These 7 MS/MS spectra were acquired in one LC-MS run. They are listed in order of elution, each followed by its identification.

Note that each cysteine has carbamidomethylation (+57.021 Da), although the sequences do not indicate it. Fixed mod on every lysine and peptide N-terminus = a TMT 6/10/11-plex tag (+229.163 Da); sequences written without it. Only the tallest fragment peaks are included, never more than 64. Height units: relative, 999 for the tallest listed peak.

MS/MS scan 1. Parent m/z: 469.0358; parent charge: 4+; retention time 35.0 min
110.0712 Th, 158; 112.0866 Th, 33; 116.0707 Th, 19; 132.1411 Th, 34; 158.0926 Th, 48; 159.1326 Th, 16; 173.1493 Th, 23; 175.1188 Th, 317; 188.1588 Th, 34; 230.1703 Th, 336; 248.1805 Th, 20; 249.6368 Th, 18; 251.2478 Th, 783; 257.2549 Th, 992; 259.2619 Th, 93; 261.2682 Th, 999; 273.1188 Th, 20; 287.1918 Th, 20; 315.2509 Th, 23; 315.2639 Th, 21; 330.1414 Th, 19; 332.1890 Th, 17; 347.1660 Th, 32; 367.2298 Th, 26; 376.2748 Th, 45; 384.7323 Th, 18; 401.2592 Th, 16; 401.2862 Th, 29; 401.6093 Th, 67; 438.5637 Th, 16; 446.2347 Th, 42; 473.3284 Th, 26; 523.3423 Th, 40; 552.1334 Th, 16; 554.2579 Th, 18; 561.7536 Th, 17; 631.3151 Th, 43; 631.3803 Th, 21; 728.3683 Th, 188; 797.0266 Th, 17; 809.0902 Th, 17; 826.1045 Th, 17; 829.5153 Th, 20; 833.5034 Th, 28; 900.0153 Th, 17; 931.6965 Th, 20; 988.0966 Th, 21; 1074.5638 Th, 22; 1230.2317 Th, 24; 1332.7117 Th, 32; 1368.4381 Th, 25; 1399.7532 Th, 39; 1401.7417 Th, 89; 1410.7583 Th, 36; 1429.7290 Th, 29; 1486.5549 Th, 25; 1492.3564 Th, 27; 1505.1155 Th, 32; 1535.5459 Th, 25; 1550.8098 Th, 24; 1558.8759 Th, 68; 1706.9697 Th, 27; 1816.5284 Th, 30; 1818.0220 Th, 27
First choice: GKSGKPGQVGDR (90%)
Monoisotopic mass: 1872.1150 Da
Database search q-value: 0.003
Protein's organism: Mytilus galloprovincialis
Observed mass: 1872.114 Da
Peak annotations: {"tag ion": 230.1703, "y1": 175.1188, "y7": 728.3683, "y1-NH3": 158.0926, "y6": 631.3151, "y4": 446.2347, "imm. R-NH3": 112.0866, "y3": 347.1660, "y2-NH3": 273.1188, "b1": 287.1918, "y3-NH3": 330.1414}

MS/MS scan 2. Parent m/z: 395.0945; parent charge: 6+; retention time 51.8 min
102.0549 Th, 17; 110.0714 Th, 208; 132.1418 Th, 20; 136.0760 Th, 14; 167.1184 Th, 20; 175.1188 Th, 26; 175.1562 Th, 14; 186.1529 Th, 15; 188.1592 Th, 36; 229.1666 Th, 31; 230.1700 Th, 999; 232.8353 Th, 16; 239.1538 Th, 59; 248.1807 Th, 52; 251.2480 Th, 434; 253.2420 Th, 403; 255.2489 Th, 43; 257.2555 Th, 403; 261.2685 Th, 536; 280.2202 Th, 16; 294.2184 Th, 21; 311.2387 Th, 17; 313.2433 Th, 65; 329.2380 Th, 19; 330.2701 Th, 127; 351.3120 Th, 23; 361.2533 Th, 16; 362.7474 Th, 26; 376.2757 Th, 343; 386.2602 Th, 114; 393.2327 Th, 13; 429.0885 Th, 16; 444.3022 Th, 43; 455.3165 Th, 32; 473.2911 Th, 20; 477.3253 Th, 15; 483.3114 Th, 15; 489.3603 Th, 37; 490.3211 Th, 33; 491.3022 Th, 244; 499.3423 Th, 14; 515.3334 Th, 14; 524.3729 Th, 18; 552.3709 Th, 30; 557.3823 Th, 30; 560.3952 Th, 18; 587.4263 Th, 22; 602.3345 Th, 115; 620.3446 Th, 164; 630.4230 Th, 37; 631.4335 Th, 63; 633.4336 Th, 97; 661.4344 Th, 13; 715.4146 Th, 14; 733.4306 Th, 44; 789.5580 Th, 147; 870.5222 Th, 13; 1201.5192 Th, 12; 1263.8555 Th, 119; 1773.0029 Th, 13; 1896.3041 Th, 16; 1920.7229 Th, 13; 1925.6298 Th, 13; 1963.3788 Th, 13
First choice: KHKPPKLEDK (99%)
Monoisotopic mass: 2364.5231 Da
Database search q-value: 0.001
Protein's organism: Mytilus galloprovincialis
Observed mass: 2364.523 Da
Peak annotations: {"tag ion": 230.1700, "y1": 376.2757, "y2": 491.3022, "imm. H": 110.0714, "y3": 620.3446, "y3-H2O": 602.3345, "y4": 733.4306, "internal-KPP": 552.3709, "b2^2": 362.7474, "b1": 587.4263, "b1^2": 294.2184, "y2-H2O": 473.2911, "imm. E": 102.0549, "b3^3": 361.2533, "y4-H2O": 715.4146}

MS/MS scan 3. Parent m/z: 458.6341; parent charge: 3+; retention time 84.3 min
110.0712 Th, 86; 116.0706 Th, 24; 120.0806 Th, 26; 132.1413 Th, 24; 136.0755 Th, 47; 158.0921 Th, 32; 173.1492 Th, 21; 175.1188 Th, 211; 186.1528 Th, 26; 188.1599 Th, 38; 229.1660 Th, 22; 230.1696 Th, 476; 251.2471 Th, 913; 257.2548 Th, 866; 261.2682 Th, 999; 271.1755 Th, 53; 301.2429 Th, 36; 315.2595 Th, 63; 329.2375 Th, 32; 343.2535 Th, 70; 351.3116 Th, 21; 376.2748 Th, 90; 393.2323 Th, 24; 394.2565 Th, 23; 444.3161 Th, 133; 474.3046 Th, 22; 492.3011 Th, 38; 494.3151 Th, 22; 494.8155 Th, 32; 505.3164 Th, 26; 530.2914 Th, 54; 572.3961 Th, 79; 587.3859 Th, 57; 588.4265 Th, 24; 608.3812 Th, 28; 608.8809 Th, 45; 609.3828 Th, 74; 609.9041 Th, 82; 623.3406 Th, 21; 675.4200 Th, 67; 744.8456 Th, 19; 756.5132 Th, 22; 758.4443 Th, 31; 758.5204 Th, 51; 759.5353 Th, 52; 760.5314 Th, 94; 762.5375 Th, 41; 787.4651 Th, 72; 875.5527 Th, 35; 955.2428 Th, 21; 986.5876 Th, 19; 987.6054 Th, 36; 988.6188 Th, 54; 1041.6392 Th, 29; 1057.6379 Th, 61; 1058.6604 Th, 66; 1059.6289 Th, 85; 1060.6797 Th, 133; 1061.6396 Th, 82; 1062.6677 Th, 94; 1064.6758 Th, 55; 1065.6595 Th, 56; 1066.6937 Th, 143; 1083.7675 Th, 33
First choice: KAELSVLR (90%)
Monoisotopic mass: 1372.8808 Da
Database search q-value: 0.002
Protein's organism: Mytilus galloprovincialis
Observed mass: 1372.880 Da
Peak annotations: {"tag ion": 230.1696, "y1": 175.1188, "y7": 787.4651, "y5": 587.3859, "y2-NH3": 271.1755, "y1-NH3": 158.0921, "b3^2": 394.2565, "b5^2": 494.3151, "y4": 474.3046}

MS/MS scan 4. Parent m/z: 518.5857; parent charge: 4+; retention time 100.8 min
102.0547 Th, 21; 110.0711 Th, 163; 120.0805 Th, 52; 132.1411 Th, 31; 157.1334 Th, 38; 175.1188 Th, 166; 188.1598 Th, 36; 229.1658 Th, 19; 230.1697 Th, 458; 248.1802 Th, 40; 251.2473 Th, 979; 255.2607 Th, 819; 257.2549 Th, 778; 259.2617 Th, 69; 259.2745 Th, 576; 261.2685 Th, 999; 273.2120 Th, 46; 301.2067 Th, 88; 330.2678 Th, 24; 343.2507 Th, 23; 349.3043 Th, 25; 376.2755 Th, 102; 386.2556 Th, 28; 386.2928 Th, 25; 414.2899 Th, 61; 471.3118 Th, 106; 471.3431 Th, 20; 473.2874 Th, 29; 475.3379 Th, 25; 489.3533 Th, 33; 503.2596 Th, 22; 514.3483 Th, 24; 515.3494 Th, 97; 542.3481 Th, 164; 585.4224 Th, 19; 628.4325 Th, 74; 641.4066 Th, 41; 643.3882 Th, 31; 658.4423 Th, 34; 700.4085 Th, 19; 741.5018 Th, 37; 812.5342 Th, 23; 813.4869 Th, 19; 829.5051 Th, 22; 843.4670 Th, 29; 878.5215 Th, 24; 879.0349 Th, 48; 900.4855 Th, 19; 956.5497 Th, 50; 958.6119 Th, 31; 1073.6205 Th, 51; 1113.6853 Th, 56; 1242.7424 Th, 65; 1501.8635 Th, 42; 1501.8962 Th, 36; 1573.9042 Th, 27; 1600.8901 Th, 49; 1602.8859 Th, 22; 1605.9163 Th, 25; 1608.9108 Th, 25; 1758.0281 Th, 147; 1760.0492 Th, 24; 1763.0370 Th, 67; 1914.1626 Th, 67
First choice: AIGAVKDEALIKR (90%)
Monoisotopic mass: 2070.3133 Da
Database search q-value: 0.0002
Protein's organism: Mytilus galloprovincialis
Observed mass: 2070.314 Da
Peak annotations: {"tag ion": 230.1697, "y1": 175.1188, "b4": 542.3481, "b3": 471.3118, "y2-NH3": 515.3494, "b1": 301.2067, "y3-NH3": 628.4325, "b8": 1242.7424, "b2": 414.2899, "a1": 273.2120, "y6": 958.6119, "a2": 386.2928, "imm. E": 102.0547}

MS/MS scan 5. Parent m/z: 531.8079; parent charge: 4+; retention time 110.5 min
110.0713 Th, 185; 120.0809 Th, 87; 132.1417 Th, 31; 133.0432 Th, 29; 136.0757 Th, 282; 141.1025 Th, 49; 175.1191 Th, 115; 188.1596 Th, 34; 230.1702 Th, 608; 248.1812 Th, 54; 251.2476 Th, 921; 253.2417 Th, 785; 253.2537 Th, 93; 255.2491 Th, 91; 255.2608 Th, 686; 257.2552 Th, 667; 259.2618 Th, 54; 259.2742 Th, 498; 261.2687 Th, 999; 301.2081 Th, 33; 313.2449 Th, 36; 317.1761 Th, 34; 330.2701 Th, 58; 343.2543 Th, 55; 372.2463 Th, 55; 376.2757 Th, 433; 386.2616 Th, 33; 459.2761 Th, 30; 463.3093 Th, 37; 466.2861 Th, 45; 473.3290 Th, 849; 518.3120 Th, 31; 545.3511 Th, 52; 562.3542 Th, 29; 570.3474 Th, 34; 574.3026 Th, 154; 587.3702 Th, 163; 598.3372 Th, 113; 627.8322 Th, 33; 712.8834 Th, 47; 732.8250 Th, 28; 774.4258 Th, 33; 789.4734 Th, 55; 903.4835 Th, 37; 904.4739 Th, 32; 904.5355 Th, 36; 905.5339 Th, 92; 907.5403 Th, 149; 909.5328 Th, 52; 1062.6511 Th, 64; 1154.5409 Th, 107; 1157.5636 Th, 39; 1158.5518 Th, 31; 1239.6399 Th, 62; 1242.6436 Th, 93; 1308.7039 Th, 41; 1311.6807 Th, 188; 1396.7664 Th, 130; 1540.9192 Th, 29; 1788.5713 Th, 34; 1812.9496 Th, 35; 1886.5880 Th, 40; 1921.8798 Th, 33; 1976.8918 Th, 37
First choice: AASDKYCGLLNPK (99%)
Monoisotopic mass: 2123.2017 Da
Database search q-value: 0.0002
Protein's organism: Mytilus galloprovincialis
Observed mass: 2123.202 Da
Peak annotations: {"y2": 473.3290, "tag ion": 230.1702, "y1": 376.2757, "imm. Y": 136.0757, "b8": 1311.6807, "y3": 587.3702, "b4": 574.3026, "b2": 372.2463, "b9^2": 712.8834, "b5^2": 466.2861, "y3-NH3": 570.3474, "b7^2": 627.8322, "b1": 301.2081, "b3": 459.2761, "imm. C(cam)": 133.0432}

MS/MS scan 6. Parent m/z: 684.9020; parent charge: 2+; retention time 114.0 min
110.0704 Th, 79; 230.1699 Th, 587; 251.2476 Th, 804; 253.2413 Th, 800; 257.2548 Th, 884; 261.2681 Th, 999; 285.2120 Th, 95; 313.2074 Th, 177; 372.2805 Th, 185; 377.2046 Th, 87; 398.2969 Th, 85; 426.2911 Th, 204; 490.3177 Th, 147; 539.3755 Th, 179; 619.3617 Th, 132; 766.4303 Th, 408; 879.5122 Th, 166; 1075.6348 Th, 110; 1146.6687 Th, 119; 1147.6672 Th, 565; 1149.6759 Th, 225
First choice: M[Oxidation]IIFEGGK (90%)
Monoisotopic mass: 1367.7889 Da
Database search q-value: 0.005
Observed mass: 1367.789 Da
Peak annotations: {"tag ion": 230.1699, "y5": 766.4303, "b2-CH4SO": 426.2911, "b3-CH4SO": 539.3755, "y6": 879.5122, "y3": 490.3177, "y4": 619.3617, "b1": 377.2046}

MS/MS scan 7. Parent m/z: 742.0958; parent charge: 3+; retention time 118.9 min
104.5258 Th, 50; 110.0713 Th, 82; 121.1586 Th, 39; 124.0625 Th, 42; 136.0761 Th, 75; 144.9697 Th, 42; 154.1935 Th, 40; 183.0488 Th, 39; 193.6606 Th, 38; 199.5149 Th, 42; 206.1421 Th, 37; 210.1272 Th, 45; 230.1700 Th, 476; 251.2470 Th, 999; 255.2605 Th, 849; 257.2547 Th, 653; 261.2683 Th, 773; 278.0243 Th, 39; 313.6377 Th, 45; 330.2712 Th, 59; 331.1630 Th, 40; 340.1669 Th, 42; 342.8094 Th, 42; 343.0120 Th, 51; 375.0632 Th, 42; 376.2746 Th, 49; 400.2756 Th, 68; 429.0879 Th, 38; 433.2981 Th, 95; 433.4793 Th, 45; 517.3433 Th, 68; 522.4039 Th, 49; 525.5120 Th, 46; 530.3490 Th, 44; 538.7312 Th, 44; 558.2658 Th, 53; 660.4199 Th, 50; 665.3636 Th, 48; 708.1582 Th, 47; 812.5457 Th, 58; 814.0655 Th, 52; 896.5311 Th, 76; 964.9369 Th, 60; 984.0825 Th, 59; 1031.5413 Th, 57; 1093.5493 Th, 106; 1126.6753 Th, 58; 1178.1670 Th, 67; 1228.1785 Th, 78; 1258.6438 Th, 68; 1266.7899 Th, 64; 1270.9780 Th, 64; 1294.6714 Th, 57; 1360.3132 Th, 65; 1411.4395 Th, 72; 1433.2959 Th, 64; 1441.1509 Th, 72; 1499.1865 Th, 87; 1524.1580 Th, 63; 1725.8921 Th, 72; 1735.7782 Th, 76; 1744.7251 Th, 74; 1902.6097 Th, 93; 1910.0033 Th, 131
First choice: IGVGCYVDKNNLGK (90%)
Monoisotopic mass: 2223.2654 Da
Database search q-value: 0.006
Observed mass: 2223.266 Da
Peak annotations: {"tag ion": 230.1700, "b8": 1093.5493, "y2": 433.2981, "imm. Y": 136.0761, "b2": 400.2756, "y4": 660.4199, "y1": 376.2746}

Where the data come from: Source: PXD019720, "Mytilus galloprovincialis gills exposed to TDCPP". Origin (species): Mytilus galloprovincialis. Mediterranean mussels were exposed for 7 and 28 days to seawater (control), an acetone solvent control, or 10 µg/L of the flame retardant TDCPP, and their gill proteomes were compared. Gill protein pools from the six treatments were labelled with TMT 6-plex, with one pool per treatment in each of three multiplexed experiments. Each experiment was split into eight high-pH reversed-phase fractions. The sample: run type: fraction series; material: gills; mixed conditions: control, solvent control (acetone) and TDCPP 10 µg/L at 7 and 28 days; extract: high pH reversed-phase peptide fraction; fraction: fraction 7. Proteins were proteolysed with trypsin. Tandem mass spectra were obtained on LTQ Orbitrap Elite.